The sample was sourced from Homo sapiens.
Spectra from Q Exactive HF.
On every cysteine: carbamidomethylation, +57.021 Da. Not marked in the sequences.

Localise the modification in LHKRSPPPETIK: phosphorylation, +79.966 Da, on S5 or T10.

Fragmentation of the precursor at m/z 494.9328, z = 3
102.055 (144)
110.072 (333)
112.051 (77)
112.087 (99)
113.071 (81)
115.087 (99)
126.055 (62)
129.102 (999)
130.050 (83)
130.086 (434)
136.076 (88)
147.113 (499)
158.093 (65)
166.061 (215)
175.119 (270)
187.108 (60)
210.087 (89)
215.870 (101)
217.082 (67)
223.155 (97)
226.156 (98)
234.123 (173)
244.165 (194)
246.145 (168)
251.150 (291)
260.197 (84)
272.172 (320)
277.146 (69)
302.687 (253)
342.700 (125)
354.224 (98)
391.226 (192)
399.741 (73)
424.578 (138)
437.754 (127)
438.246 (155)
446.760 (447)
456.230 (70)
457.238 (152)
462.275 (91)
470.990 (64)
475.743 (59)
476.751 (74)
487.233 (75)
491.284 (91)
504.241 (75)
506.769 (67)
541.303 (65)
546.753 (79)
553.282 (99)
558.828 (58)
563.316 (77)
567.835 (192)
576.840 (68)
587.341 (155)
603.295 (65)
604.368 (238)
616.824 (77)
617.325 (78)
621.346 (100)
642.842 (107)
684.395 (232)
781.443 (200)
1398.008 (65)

The answer is S5, corresponding to LHKRS(ph)PPPETIK. What is seen for y7^2+ at 391.226, y6 at 684.395 and y7 at 781.443 fits S5 and does not fit T10.

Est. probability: 99%
Fragment ions:
- immonium E, 102.055
- immonium H, 110.072
- immonium R-NH3, 112.087
- y1-H2O, 129.102
- y1-NH3, 130.086
- y1, 147.113
- a2, 223.155
- b2, 251.150
- y2, 260.197
- b5-H3PO4^2+, 302.687
- y6^2+, 342.700
- y7^2+, 391.226
- b7-H3PO4^2+, 399.741
- y11^3+, 457.238
- precursor-H3PO4^3+, 462.275
- b10-H3PO4^2+, 563.316
- y10-H3PO4^2+, 567.835
- y5, 587.341
- b10-H2O^2+, 603.295
- b5-H3PO4, 604.368
- y10^2+, 616.824
- y10^2+ iso1, 617.325
- y6, 684.395
- y7, 781.443